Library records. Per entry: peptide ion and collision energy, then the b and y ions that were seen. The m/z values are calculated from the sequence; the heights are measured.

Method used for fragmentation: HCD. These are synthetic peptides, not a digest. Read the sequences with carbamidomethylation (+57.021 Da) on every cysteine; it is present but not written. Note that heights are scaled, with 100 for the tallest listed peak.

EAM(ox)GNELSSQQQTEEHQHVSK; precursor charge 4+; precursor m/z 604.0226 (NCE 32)
147.113 ... 17 (y1); 234.145 ... 27 (y2);
333.213 ... 14 (y3); 470.272 ... 15 (y4);
519.187 ... 10 (b5); 547.765 ... 14 (y9++);
611.794 ... 12 (y10++); 648.229 ... 59 (b6);
675.823 ... 24 (y11++); 735.390 ... 12 (y6);
739.853 ... 23 (y12++); 761.313 ... 12 (b7);
783.369 ... 70 (y13++); 826.885 ... 100 (y14++);
864.432 ... 13 (y7); 1094.522 ... 20 (y9)

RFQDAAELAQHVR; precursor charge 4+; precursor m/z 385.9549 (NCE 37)
175.119 ... 86 (y1); 206.127 ... 14 (y3++);
216.621 ... 7 (b3++); 274.135 ... 7 (b4++);
274.187 ... 26 (y2); 304.177 ... 66 (b2);
305.675 ... 21 (y5++); 362.217 ... 7 (y6++);
411.246 ... 46 (y3); 432.235 ... 23 (b3);
539.305 ... 33 (y4); 547.262 ... 100 (b4);
610.342 ... 70 (y5); 618.299 ... 13 (b5);
689.337 ... 8 (b6); 723.426 ... 31 (y6);
852.469 ... 9 (y7)

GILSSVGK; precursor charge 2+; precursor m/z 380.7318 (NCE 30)
147.113 ... 8 (y1); 171.113 ... 32 (b2);
204.134 ... 30 (y2); 284.197 ... 3 (b3);
295.679 ... 4 (y6++); 303.203 ... 14 (y3);
390.235 ... 16 (y4); 477.267 ... 53 (y5);
590.351 ... 100 (y6)

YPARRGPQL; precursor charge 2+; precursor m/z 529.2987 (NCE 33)
132.102 ... 13 (y1); 261.123 ... 27 (b2);
322.685 ... 23 (b5++); 351.196 ... 24 (b6++);
357.213 ... 28 (y3); 399.241 ... 16 (y7++);
399.722 ... 53 (b7++); 414.235 ... 19 (y4);
447.767 ... 100 (y8++); 463.751 ... 84 (b8++);
488.262 ... 17 (b4); 570.336 ... 41 (y5);
644.363 ... 23 (b5); 701.384 ... 23 (b6);
797.474 ... 14 (y7)

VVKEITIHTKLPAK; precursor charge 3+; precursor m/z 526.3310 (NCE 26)
147.113 ... 8 (y1); 199.144 ... 17 (b2);
218.150 ... 1 (y2); 315.203 ... 7 (y3);
327.239 ... 1 (b3); 329.218 ... 1 (y6++);
397.748 ... 10 (y7++); 428.287 ... 2 (y4);
454.290 ... 8 (y8++); 456.282 ... 3 (b4);
460.782 ... 7 (b8++); 504.814 ... 4 (y9++);
511.306 ... 2 (b9++); 556.382 ... 2 (y5);
561.356 ... 10 (y10++); 569.366 ... 1 (b5);
575.353 ... 2 (b10++); 625.877 ... 30 (y11++);
631.895 ... 3 (b11++); 657.429 ... 9 (y6);
670.413 ... 2 (b6); 689.924 ... 100 (y12++);
715.940 ... 7 (b13++); 739.459 ... 12 (y13++);
783.497 ... 3 (b7); 794.488 ... 5 (y7)

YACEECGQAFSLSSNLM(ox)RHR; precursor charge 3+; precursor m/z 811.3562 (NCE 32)
175.119 ... 31 (y1); 235.108 ... 36 (b2);
312.178 ... 4 (y2); 395.138 ... 38 (b3);
524.181 ... 5 (b4); 608.814 ... 14 (y10++);
653.224 ... 5 (b5); 682.349 ... 20 (y11++);
717.867 ... 31 (y12++); 781.896 ... 15 (y13++);
810.407 ... 67 (y14++); 890.422 ... 100 (y15++);
954.944 ... 80 (y16++); 1019.465 ... 60 (y17++);
1099.480 ... 43 (y18++); 1134.999 ... 21 (y19++)

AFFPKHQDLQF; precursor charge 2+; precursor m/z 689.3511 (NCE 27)
166.086 ... 35 (y1); 219.113 ... 100 (b2);
294.145 ... 25 (y2); 366.181 ... 22 (b3);
428.727 ... 4 (b7++); 486.240 ... 32 (b8++);
506.764 ... 36 (y8++); 580.298 ... 48 (y9++);
606.812 ... 65 (b10++); 650.314 ... 6 (y5);
653.833 ... 7 (y10++); 787.373 ... 10 (y6);
971.473 ... 22 (b8); 1012.521 ... 94 (y8);
1159.589 ... 21 (y9)

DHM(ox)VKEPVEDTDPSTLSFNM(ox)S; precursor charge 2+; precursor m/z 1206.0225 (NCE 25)
253.085 ... 19 (y2); 253.093 ... 19 (b2);
367.128 ... 45 (y3); 400.129 ... 17 (b3);
499.197 ... 17 (b4); 514.197 ... 21 (y4);
601.229 ... 41 (y5); 627.292 ... 10 (b5);
714.313 ... 9 (y6); 756.334 ... 31 (b6);
815.360 ... 5 (y7); 849.370 ... 6 (b15++);
905.912 ... 10 (b16++); 949.428 ... 8 (b17++);
952.456 ... 17 (b8); 999.445 ... 100 (y9);
1022.962 ... 9 (b18++); 1079.980 ... 21 (y19++);
1079.984 ... 21 (b19++); 1081.498 ... 10 (b9);
1153.501 ... 32 (b20++); 1196.525 ... 14 (b10);
1215.520 ... 6 (y11); 1297.573 ... 8 (b11);
1412.600 ... 40 (b12)

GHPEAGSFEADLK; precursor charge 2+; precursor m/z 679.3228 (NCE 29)
147.113 ... 5 (y1); 195.088 ... 94 (b2);
260.197 ... 12 (y2); 292.140 ... 1 (b3);
375.224 ... 2 (y3); 421.183 ... 3 (b4);
446.261 ... 5 (y4); 456.696 ... 1 (b9++);
492.215 ... 4 (b10++); 492.220 ... 4 (b5);
575.304 ... 3 (y5); 582.283 ... 25 (y11++);
636.274 ... 1 (b7); 650.812 ... 1 (y12++);
722.372 ... 3 (y6); 783.342 ... 1 (b8);
809.404 ... 2 (y7); 866.425 ... 8 (y8);
912.385 ... 1 (b9); 937.463 ... 17 (y9);
983.422 ... 1 (b10); 1066.505 ... 7 (y10);
1098.449 ... 9 (b11); 1163.558 ... 100 (y11);
1211.533 ... 2 (b12)

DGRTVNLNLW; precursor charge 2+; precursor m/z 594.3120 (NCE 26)
205.097 ... 72 (y1); 318.181 ... 43 (y2);
322.162 ... 3 (b6++); 329.157 ... 4 (b3);
378.704 ... 9 (b7++); 430.204 ... 2 (b4);
432.224 ... 3 (y3); 435.725 ... 41 (b8++);
492.267 ... 34 (b9++); 529.273 ... 14 (b5);
545.308 ... 2 (y4); 643.316 ... 22 (b6);
659.351 ... 1 (y5); 756.400 ... 32 (b7);
870.443 ... 100 (b8); 983.527 ... 78 (b9)

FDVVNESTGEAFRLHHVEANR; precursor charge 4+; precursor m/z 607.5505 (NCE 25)
263.103 ... 42 (b2); 362.171 ... 30 (b3);
363.188 ... 9 (y6++); 461.239 ... 6 (b4);
489.242 ... 3 (y4); 512.599 ... 2 (y13+++);
546.282 ... 3 (y14+++); 575.282 ... 24 (b5);
575.292 ... 24 (y15+++); 588.310 ... 8 (y5);
618.306 ... 18 (y16+++); 656.321 ... 100 (y17+++);
689.344 ... 84 (y18+++); 690.001 ... 63 (b18+++);
704.325 ... 3 (b6); 722.366 ... 62 (y19+++);
725.369 ... 4 (y6); 760.709 ... 22 (y20+++);
768.395 ... 5 (y13++); 818.919 ... 4 (y14++);
862.428 ... 13 (y7); 862.435 ... 13 (y15++);
926.956 ... 4 (y16++); 983.978 ... 6 (y17++)

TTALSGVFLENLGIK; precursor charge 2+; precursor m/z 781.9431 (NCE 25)
147.113 ... 6 (y1); 203.103 ... 12 (b2);
260.197 ... 3 (y2); 274.140 ... 38 (b3);
317.218 ... 11 (y3); 387.224 ... 20 (b4);
430.302 ... 4 (y4); 467.274 ... 1 (y8++);
474.256 ... 11 (b5); 516.808 ... 1 (y9++);
531.277 ... 7 (b6); 544.345 ... 12 (y5);
545.319 ... 1 (y10++); 588.835 ... 3 (y11++);
630.346 ... 14 (b7); 645.377 ... 6 (y12++);
673.388 ... 23 (y6); 680.895 ... 7 (y13++);
731.419 ... 2 (y14++); 777.414 ... 5 (b8);
786.472 ... 29 (y7); 890.498 ... 3 (b9);
933.540 ... 94 (y8); 1019.541 ... 1 (b10);
1032.609 ... 20 (y9); 1089.630 ... 69 (y10);
1133.584 ... 1 (b11); 1176.662 ... 100 (y11);
1246.668 ... 3 (b12); 1289.746 ... 22 (y12);
1303.689 ... 1 (b13); 1360.783 ... 16 (y13);
1416.773 ... 1 (b14)

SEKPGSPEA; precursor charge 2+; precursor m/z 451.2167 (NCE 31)
217.082 ... 54 (b2); 316.150 ... 74 (y3);
342.172 ... 33 (b7++); 557.257 ... 41 (y6);
586.283 ... 100 (b6); 685.352 ... 87 (y7)